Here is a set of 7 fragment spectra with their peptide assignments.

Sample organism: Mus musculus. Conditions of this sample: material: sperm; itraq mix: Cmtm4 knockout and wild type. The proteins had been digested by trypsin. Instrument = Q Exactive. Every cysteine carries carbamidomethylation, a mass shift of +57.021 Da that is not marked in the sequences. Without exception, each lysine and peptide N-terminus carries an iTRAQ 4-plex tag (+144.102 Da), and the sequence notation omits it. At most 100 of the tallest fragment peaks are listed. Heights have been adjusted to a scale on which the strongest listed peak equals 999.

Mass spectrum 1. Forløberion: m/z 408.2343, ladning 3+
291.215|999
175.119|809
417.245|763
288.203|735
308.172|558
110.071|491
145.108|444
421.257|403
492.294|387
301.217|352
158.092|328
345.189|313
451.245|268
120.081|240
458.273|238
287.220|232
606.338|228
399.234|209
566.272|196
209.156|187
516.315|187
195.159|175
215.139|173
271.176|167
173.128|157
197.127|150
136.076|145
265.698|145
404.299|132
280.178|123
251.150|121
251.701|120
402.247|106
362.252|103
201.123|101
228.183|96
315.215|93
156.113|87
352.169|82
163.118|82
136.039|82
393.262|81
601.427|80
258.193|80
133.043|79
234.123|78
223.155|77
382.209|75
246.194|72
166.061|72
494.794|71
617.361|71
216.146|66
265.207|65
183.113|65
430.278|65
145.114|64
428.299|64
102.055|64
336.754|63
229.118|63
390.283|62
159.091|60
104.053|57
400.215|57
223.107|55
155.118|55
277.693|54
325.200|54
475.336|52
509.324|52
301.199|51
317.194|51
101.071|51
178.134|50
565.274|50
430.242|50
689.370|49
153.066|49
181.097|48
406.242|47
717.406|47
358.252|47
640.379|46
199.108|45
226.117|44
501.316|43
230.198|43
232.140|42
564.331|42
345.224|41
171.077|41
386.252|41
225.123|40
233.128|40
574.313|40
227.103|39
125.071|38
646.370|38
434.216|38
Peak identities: 175.119 [y1 +R]; 288.203 [y2 +L]; 417.245 [y3 +E]; 516.315 [y4 +V]; 617.361 [y5 +T]; 308.172 [b1 +Y]; 421.257 [b2 +I]; 492.294 [b3 +A]; 606.338 [b4 +N]; 158.092 [y1-NH3]; 271.176 [y2-NH3]; 399.234 [y3-H2O]; 400.215 [y3-NH3]; 689.370 [b5-H2O]; 280.178 [a1]; 393.262 [a2]; 102.055 [immonium E]; 136.076 [immonium Y]; 145.108 [cleaved tag]
Assignment: YIANTVELR (99%)
PTMs: only the fixed ones | Precursor mass error: -2.3 ppm | Bonds covered: 8 of 8 | From protein: Dolichyl-diphosphooligosaccharide--protein glycosyltransferase subunit 2 (Rpn2, Q9DBG6) | Taxon: Mus musculus

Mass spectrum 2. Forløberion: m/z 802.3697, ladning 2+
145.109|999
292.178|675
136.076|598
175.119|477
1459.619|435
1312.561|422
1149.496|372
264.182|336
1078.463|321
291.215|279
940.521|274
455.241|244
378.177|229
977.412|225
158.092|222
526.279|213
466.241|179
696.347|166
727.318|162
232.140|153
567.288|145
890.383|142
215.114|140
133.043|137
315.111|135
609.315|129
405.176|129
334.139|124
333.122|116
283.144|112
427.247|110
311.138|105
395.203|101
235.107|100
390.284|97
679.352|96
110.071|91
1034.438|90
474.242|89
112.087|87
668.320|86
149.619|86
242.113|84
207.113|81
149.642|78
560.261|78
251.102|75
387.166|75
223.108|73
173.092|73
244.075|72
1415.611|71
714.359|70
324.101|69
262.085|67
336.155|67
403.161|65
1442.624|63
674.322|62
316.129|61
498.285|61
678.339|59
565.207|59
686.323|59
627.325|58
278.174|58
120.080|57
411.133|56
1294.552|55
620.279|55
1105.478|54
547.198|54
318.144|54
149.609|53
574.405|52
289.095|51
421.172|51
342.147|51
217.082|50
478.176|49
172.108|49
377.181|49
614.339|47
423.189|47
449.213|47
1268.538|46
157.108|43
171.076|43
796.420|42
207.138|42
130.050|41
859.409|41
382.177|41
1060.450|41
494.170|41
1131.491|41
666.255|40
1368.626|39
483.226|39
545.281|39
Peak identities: 175.119 [y1 +R]; 232.140 [y2 +G]; 395.203 [y3 +Y]; 466.241 [y4 +A]; 567.288 [y5 +T]; 727.318 [y6 +C]; 890.383 [y7 +Y]; 977.412 [y8 +S]; 1078.463 [y9 +T]; 1149.496 [y10 +A]; 1312.561 [y11 +Y]; 292.178 [b1 +F]; 455.241 [b2 +Y]; 526.279 [b3 +A]; 627.325 [b4 +T]; 714.359 [b5 +S]; 157.108 [y1-H2O]; 158.092 [y1-NH3]; 215.114 [y2-NH3]; 378.177 [y3-NH3]; 449.213 [y4-NH3]; 1060.450 [y9-H2O]; 1131.491 [y10-H2O]; 1294.552 [y11-H2O]; 609.315 [b4-H2O]; 696.347 [b5-H2O]; 859.409 [b6-H2O]; 264.182 [a1]; 427.247 [a2]; 498.285 [a3]; 173.092 [AT internal]; 207.113 [YA-CO internal]; 223.108 [SY-CO internal]; 235.107 [YA internal]; 244.075 [CT-H2O internal]; 251.102 [SY internal]; 262.085 [CT internal]; 315.111 [CTA-H2O internal]; 318.144 [YAT-H2O internal]; 324.101 [YC internal]; 333.122 [CTA internal]; 336.155 [YAT internal]; 411.133 [SYC internal]; 423.189 [YATS internal]; 112.087 [immonium R-NH3]; 120.080 [immonium F]; 133.043 [immonium C(cam)]; 136.076 [immonium Y]; 145.109 [cleaved tag]
Assignment: FYATSYCTAYGR (99%)
PTMs: only the fixed ones | Precursor mass error: -0.6 ppm | Bonds covered: 11 of 11 | From protein: Stabilizer of axonemal microtubules 4 (Saxo4, Q148A4) | Taxon: Mus musculus

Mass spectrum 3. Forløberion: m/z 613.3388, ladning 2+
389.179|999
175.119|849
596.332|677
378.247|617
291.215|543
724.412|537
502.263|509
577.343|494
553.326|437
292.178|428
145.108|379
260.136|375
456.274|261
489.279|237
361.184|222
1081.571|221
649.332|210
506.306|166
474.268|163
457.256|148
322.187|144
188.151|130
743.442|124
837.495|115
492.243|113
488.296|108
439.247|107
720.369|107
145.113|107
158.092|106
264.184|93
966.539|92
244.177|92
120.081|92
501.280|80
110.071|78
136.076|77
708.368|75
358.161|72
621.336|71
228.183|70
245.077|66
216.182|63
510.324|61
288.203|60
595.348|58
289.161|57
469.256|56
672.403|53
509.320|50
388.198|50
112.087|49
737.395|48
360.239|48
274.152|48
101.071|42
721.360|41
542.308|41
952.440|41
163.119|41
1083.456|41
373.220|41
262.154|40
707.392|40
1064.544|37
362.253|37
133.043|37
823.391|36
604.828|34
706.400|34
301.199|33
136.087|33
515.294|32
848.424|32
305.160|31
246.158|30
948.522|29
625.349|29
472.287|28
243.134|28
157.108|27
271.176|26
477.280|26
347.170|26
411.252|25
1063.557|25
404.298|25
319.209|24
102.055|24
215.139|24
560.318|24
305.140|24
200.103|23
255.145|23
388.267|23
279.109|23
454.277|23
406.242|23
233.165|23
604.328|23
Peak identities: 291.215 [y1 +K]; 378.247 [y2 +S]; 506.306 [y3 +Q]; 577.343 [y4 +A]; 724.412 [y5 +F]; 837.495 [y6 +I]; 966.539 [y7 +E]; 260.136 [b1 +D]; 389.179 [b2 +E]; 502.263 [b3 +I]; 649.332 [b4 +F]; 720.369 [b5 +A]; 848.424 [b6 +Q]; 360.239 [y2-H2O]; 488.296 [y3-H2O]; 489.279 [y3-NH3]; 560.318 [y4-NH3]; 706.400 [y5-H2O]; 948.522 [y7-H2O]; 361.184 [a2]; 474.268 [a3]; 621.336 [a4]; 604.328 [parent-H2O²⁺]; 604.828 [parent-NH3²⁺]; 200.103 [AQ internal]; 215.139 [EI-CO internal]; 243.134 [EI internal]; 347.170 [FAQ internal]; 101.071 [immonium Q]; 102.055 [immonium E]; 120.081 [immonium F]; 145.108 [cleaved tag]
Assignment: DEIFAQSK (99%)
PTMs: only the fixed ones | Precursor mass error: +3.0 ppm | Bonds covered: 7 of 7 | From protein: Myosin-10 (Myh10, Q61879) | Taxon: Mus musculus

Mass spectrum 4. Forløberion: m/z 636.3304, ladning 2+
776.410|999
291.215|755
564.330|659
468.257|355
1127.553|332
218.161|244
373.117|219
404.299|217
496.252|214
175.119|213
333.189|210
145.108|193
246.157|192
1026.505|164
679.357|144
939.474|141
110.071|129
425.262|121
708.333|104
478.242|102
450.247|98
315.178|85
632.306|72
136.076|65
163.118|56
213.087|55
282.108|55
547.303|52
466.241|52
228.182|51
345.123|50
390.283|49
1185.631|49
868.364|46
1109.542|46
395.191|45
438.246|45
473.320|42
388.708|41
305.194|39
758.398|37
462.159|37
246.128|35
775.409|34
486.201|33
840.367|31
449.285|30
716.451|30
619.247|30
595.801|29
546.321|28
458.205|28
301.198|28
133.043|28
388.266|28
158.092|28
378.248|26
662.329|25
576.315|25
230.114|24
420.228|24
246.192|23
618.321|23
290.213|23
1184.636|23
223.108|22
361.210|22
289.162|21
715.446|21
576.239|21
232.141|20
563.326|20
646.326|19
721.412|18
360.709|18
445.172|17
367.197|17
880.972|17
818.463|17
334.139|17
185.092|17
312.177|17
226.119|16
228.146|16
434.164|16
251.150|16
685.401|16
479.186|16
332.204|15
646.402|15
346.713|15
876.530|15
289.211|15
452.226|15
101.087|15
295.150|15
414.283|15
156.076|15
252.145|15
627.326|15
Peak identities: 291.215 [y1 +K]; 404.299 [y2 +I]; 564.330 [y3 +C]; 679.357 [y4 +D]; 776.410 [y5 +P]; 388.708 [y5²⁺]; 939.474 [y6 +Y]; 1026.505 [y7 +S]; 246.157 [b1 +T]; 333.189 [b2 +S]; 496.252 [b3 +Y]; 708.333 [b5 +PD]; 868.364 [b6 +C]; 546.321 [y3-H2O]; 547.303 [y3-NH3]; 662.329 [y4-NH3]; 758.398 [y5-H2O]; 315.178 [b2-H2O]; 478.242 [b3-H2O]; 218.161 [a1]; 305.194 [a2]; 468.257 [a3]; 840.367 [a6]; 627.326 [parent-H2O²⁺]; 185.092 [PD-CO internal]; 213.087 [PD internal]; 373.117 [PDC internal]; 486.201 [PDCI internal]; 133.043 [immonium C(cam)]; 136.076 [immonium Y]; 145.108 [cleaved tag]
Assignment: TSYPDCIK (99%)
PTMs: only the fixed ones | Precursor mass error: -0.7 ppm | Bonds covered: 7 of 7

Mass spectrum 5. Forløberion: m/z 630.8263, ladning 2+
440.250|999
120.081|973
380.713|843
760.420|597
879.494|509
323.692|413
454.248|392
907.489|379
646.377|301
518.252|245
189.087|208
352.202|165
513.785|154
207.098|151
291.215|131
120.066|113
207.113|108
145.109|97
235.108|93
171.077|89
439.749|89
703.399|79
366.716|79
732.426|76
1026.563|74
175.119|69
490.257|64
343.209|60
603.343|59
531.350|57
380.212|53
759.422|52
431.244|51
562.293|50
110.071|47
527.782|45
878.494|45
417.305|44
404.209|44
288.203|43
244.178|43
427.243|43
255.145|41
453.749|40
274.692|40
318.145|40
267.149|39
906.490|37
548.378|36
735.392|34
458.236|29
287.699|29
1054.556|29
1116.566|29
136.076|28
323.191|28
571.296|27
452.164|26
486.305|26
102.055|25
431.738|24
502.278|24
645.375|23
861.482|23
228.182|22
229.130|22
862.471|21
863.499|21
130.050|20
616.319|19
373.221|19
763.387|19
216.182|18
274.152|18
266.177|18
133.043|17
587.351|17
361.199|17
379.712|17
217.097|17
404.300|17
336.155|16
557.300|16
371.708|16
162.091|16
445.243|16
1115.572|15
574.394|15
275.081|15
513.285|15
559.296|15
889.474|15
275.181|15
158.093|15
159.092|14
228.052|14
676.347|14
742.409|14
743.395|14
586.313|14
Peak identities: 120.066 [y1 +T]; 207.098 [y2 +S]; 417.305 [b1 +K]; 531.350 [b2 +N]; 646.377 [b3 +D]; 703.399 [b4 +G]; 352.202 [b4²⁺]; 760.420 [b5 +G]; 380.713 [b5²⁺]; 907.489 [b6 +F]; 454.248 [b6²⁺]; 1054.556 [b7 +F]; 527.782 [b7²⁺]; 571.296 [b8²⁺ +S]; 102.055 [y1-H2O]; 189.087 [y2-H2O]; 336.155 [y3-H2O]; 742.409 [b5-H2O]; 743.395 [b5-NH3]; 371.708 [b5-H2O²⁺]; 889.474 [b6-H2O]; 445.243 [b6-H2O²⁺]; 562.293 [b8-H2O²⁺]; 732.426 [a5]; 879.494 [a6]; 1026.563 [a7]; 207.113 [FS-CO internal]; 217.097 [FS-H2O internal]; 235.108 [FS internal]; 120.081 [immonium F]; 145.109 [cleaved tag]
Assignment: KNDGGFFST (99%)
PTMs: only the fixed ones | Precursor mass error: -0.7 ppm | Bonds covered: 8 of 8 | From protein: Cilia- and flagella-associated protein 276 (Cfap276, Q9DAD0) | Taxon: Mus musculus

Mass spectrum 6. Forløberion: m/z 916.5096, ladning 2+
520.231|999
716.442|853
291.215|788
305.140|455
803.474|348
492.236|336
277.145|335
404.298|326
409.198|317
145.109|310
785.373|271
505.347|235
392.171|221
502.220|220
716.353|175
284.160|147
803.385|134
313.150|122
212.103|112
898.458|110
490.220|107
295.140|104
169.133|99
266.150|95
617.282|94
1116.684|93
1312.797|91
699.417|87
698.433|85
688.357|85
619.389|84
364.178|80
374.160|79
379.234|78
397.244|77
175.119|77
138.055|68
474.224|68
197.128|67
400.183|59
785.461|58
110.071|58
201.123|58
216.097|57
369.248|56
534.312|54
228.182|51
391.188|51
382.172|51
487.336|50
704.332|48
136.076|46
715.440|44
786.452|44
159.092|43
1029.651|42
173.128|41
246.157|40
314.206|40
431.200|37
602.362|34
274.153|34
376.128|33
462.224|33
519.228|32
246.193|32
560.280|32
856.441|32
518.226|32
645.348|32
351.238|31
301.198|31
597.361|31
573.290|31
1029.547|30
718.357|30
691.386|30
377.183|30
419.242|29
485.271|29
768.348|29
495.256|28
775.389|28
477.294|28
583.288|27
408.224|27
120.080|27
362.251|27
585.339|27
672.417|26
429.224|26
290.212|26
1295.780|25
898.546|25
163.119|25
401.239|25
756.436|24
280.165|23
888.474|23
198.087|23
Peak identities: 291.215 [y1 +K]; 404.298 [y2 +L]; 505.347 [y3 +T]; 619.389 [y4 +N]; 716.442 [y5 +P]; 803.474 [y6 +S]; 1029.651 [y8 +IL]; 1116.684 [y9 +S]; 1312.797 [y11 +PV]; 305.140 [b1 +C]; 392.171 [b2 +S]; 520.231 [b3 +Q]; 617.282 [b4 +P]; 716.353 [b5 +V]; 803.385 [b6 +S]; 1029.547 [b8 +IL]; 487.336 [y3-H2O]; 602.362 [y4-NH3]; 698.433 [y5-H2O]; 699.417 [y5-NH3]; 785.461 [y6-H2O]; 786.452 [y6-NH3]; 898.546 [y7-H2O]; 1295.780 [y11-NH3]; 374.160 [b2-H2O]; 502.220 [b3-H2O]; 785.373 [b6-H2O]; 898.458 [b7-H2O]; 277.145 [a1]; 364.178 [a2]; 492.236 [a3]; 688.357 [a5]; 775.389 [a6]; 169.133 [PV-CO internal]; 173.128 [SI-CO internal]; 197.128 [PV internal]; 198.087 [SQ-H2O internal]; 201.123 [SI internal]; 212.103 [PN internal]; 216.097 [SQ internal]; 266.150 [PVS-H2O internal]; 284.160 [PVS internal]; 295.140 [SQP-H2O internal]; 313.150 [SQP internal]; 314.206 [SIL internal]; 397.244 [PVSI internal]; 400.183 [SPNT internal]; 401.239 [SILS internal]; 597.361 [PVSILS internal]; 145.109 [cleaved tag]
Assignment: CSQPVSILSPNTLK (99%)
PTMs: only the fixed ones | Precursor mass error: -3.9 ppm | Bonds covered: 12 of 13 | From protein: Acrosin-binding protein (Acrbp, Q3V140) | Taxon: Mus musculus

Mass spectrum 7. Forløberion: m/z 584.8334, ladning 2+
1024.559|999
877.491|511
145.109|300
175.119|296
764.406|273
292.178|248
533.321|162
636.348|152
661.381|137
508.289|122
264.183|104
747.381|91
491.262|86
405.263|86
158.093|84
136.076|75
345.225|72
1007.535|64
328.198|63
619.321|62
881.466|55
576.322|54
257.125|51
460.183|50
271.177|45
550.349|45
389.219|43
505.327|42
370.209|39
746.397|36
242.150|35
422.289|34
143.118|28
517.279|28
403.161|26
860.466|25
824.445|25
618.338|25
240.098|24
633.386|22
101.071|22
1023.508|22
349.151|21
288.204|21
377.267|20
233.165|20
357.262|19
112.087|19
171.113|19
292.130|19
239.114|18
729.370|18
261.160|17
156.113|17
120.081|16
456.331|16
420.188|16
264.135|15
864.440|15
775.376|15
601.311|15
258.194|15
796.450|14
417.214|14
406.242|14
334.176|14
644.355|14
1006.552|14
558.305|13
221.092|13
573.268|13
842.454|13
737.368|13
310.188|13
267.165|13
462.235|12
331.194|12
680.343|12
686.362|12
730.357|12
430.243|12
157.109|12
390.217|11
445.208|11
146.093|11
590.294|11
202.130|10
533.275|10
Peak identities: 175.119 [y1 +R]; 288.204 [y2 +L]; 345.225 [y3 +G]; 508.289 [y4 +Y]; 636.348 [y5 +Q]; 764.406 [y6 +Q]; 877.491 [y7 +L]; 292.178 [b1 +F]; 405.263 [b2 +L]; 533.321 [b3 +Q]; 661.381 [b4 +Q]; 824.445 [b5 +Y]; 881.466 [b6 +G]; 157.109 [y1-H2O]; 158.093 [y1-NH3]; 271.177 [y2-NH3]; 328.198 [y3-NH3]; 491.262 [y4-NH3]; 619.321 [y5-NH3]; 747.381 [y6-NH3]; 860.466 [y7-NH3]; 644.355 [b4-NH3]; 864.440 [b6-NH3]; 264.183 [a1]; 377.267 [a2]; 505.327 [a3]; 633.386 [a4]; 796.450 [a5]; 576.322 [parent-NH3²⁺]; 143.118 [GL-CO internal]; 171.113 [GL internal]; 221.092 [YG internal]; 242.150 [LQ internal]; 257.125 [QQ internal]; 264.135 [QY-CO internal]; 292.130 [QY internal]; 334.176 [YGL internal]; 349.151 [QYG internal]; 370.209 [LQQ internal]; 420.188 [QQY internal]; 462.235 [QYGL internal]; 533.275 [LQQY internal]; 101.071 [immonium Q]; 112.087 [immonium R-NH3]; 120.081 [immonium F]; 136.076 [immonium Y]; 145.109 [cleaved tag]
Assignment: FLQQYGLR (99%)
PTMs: only the fixed ones | Precursor mass error: +0.0 ppm | Bonds covered: 7 of 7 | From protein: Phosphatidylethanolamine-binding protein 4 (Pebp4, Q9D9G2) | Taxon: Mus musculus